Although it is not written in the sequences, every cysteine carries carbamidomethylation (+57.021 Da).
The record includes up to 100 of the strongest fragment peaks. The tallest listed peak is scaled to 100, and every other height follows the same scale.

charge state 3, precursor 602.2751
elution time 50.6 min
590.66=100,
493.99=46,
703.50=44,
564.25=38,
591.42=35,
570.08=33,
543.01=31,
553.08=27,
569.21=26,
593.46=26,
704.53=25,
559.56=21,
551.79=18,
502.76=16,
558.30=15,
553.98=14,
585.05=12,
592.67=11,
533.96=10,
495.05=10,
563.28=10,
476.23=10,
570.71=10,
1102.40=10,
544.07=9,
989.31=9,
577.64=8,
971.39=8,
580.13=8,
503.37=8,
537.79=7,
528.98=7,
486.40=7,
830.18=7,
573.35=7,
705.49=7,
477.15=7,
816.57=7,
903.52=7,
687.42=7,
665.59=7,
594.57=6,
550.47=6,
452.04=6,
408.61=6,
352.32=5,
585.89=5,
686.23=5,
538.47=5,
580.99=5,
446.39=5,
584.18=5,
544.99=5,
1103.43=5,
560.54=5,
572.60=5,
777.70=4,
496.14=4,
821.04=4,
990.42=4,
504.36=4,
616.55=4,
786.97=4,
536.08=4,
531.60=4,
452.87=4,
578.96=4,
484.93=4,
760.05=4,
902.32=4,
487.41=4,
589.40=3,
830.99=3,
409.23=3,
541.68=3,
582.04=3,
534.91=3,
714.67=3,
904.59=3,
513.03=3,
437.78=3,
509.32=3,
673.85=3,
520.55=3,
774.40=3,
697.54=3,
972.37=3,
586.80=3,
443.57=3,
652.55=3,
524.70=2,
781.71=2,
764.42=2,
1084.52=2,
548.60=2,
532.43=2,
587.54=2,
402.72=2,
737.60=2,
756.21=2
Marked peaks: 590.66 -> y5, 703.50 -> y6, 570.08 -> precursor-H3PO4^3, 543.01 -> b9-H2O^2, 704.53 -> y6+i, 559.56 -> b10-H3PO4^2, 551.79 -> b9^2, 502.76 -> b9-H3PO4^2, 476.23 -> y4, 1102.40 -> b9, 989.31 -> b8, 816.57 -> y7, 903.52 -> y8, 687.42 -> b5, 446.39 -> b8-H3PO4^2, 1103.43 -> b9+i, 990.42 -> b8+i, 616.55 -> b11-H3PO4^2, 902.32 -> b7, 589.40 -> b5-H3PO4, 904.59 -> y8+i, 402.72 -> b7-H3PO4^2
Candidates:
* KES(ph)FDSQSLINNQSK 0.80
* KESFDS(ph)QSLINNQSK 0.15
The peaks do not settle the modification site.
Protein: Sorbin and SH3 domain containing 2 (Sorbs2, D3Z0N2) | Position in protein: 39-53

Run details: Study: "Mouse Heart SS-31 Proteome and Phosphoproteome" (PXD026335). The sample derives from Mus musculus. The sample: material: heart; extract: phosphopeptide enrichment (Fe-IMAC); method: LTQ Orbitrap Velos, CID ion trap MS/MS. Cleavage enzyme: trypsin. Ion dissociation was performed by CID. Fragments were measured at unit resolution, so match them within 0.5 m/z.